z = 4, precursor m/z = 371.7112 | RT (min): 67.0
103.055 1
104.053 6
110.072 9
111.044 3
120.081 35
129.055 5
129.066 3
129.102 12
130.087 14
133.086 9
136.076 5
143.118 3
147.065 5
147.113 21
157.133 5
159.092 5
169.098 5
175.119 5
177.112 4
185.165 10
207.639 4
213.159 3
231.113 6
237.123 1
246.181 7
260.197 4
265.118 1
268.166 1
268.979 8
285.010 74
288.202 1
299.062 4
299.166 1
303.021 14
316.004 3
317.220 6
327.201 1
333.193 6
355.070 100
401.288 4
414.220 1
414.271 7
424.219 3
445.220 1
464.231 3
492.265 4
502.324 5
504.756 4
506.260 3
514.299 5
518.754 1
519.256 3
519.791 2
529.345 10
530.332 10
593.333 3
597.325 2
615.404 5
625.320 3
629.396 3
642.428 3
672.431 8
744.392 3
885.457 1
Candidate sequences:
#1 NALFHRPSFPAVK: confident
Modified residues: none
Molecular formula: C70H106N20O16
Mass error: +4.1 ppm
Explained intensity: 24%
Backbone bonds with an ion: 6 of 12
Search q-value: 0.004
Protein's organism: Mus musculus
Observed mass: 1482.816 Da
Annotated peaks: 110.072 [imm. H]; 120.081 [imm. F]; 129.102 [y_1-H2O]; 130.087 [y_1-NH3]; 147.113 [y_1]; 207.639 [y_4++]; 246.181 [y_2]; 268.166 [int. PAV]; 299.166 [b_3]; 317.220 [y_3]; 414.271 [y_4]; 519.791 [y_9++]; 593.333 [y_10++]

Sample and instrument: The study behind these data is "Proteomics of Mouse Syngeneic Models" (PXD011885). The sample comes from Mus musculus. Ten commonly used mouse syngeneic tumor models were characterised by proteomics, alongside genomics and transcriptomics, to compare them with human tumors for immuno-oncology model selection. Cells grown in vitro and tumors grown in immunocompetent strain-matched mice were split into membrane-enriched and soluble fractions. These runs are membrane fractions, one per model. Proteins were cut into peptides with trypsin. Fragment spectra were generated by HCD and measured on Q Exactive.